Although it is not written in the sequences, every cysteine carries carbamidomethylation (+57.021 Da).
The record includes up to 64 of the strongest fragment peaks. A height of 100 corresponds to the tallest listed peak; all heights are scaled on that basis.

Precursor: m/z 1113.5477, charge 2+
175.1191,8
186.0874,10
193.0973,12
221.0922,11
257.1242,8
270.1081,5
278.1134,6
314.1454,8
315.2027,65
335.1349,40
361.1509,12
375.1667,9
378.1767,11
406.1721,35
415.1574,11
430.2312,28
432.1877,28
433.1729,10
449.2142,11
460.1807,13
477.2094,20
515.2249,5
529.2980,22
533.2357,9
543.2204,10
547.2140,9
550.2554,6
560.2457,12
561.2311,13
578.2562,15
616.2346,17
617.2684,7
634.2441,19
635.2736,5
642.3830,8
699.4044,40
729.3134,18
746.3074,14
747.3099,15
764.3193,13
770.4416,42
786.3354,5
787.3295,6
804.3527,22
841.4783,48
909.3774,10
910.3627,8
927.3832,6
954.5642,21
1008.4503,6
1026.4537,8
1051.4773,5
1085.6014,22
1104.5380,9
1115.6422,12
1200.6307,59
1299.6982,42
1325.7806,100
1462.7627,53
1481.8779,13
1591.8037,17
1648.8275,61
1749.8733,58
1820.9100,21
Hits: {"GYNAATGEYVDMLAAGIVDPAK": "99%"}
Modifications: none
Chemical formula: C98H152N24O33S
Calculated monoisotopic mass: 2225.0674 Da
Intensity explained: 71%
Cleavages seen: 18 of 21
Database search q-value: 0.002
Measured neutral mass: 2225.081 Da
What each peak is:
175.1191,8 "?"
186.0874,10 "internal NA"
193.0973,12 "a2"
221.0922,11 "b2"
257.1242,8 "internal NAA"
270.1081,5 "?"
278.1134,6 "internal YN"
314.1454,8 "?"
315.2027,65 "y3"
335.1349,40 "b3"
361.1509,12 "?"
375.1667,9 "?"
378.1767,11 "a4"
406.1721,35 "b4"
415.1574,11 "?"
430.2312,28 "y4"
432.1877,28 "?"
433.1729,10 "?"
449.2142,11 "a5"
460.1807,13 "b5-NH3"
477.2094,20 "b5"
515.2249,5 "?"
529.2980,22 "y5"
533.2357,9 "?"
543.2204,10 "?"
547.2140,9 "?"
550.2554,6 "?"
560.2457,12 "b6-H2O"
561.2311,13 "b6-NH3"
578.2562,15 "b6"
616.2346,17 "?"
617.2684,7 "b7-H2O"
634.2441,19 "?"
635.2736,5 "b7"
642.3830,8 "y6"
699.4044,40 "y7"
729.3134,18 "?"
746.3074,14 "b8-H2O"
747.3099,15 "?"
764.3193,13 "b8"
770.4416,42 "y8"
786.3354,5 "?"
787.3295,6 "?"
804.3527,22 "?"
841.4783,48 "y9"
909.3774,10 "b9-H2O"
910.3627,8 "b9-NH3"
927.3832,6 "b9"
954.5642,21 "y10"
1008.4503,6 "b10-H2O"
1026.4537,8 "b10"
1051.4773,5 "?"
1085.6014,22 "y11"
1104.5380,9 "precursor-H2O(2+)"
1115.6422,12 "?"
1200.6307,59 "y12"
1299.6982,42 "y13"
1325.7806,100 "?"
1462.7627,53 "y14"
1481.8779,13 "?"
1591.8037,17 "y15"
1648.8275,61 "y16"
1749.8733,58 "y17"
1820.9100,21 "y18"

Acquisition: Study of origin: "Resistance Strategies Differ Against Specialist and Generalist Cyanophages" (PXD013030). Conditions of this sample: organism: Synechococcus; treatment: cyanophage infection. Digestion was done with trypsin. Instrument and fragmentation method: Q Exactive, HCD.